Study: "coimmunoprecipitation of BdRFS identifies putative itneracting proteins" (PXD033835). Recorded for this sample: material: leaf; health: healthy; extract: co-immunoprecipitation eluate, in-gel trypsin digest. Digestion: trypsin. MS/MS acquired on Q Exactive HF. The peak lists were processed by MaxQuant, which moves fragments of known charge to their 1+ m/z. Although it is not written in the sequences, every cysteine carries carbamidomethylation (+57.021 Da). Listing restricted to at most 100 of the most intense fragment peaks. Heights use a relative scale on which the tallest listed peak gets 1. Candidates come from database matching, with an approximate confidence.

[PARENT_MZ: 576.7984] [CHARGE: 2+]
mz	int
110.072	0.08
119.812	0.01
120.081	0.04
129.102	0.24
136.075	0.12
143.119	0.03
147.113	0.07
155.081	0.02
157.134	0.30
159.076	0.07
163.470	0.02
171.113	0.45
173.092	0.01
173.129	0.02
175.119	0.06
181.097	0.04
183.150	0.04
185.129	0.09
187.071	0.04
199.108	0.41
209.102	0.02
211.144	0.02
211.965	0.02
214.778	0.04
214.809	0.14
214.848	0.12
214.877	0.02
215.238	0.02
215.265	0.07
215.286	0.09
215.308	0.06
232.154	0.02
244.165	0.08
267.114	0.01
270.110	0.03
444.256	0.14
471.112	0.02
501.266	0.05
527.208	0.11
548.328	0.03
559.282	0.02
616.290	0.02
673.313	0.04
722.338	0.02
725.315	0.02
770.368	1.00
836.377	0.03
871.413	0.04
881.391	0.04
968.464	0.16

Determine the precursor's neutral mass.
A neutral mass of 1151.582 Da follows from (m/z − 1.00728) × 2.

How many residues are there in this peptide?
11 residues in total.

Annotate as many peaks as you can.
129.102  y(1)-H2O
147.113  y(1)
157.134  a(2)
185.129  b(2)
244.165  y(2)
270.110  int(PGD)
501.266  y(4)
527.208  int(PGDEQ)
616.290  y(5)
673.313  y(6)
770.368  y(7)
871.413  y(8)
968.464  y(9)

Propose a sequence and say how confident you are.
1. ALPTPGDEQPK, confident, 99%

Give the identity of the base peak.
It is y(7) at m/z 770.368: the last 7 residues (PGDEQPK), charge 1+.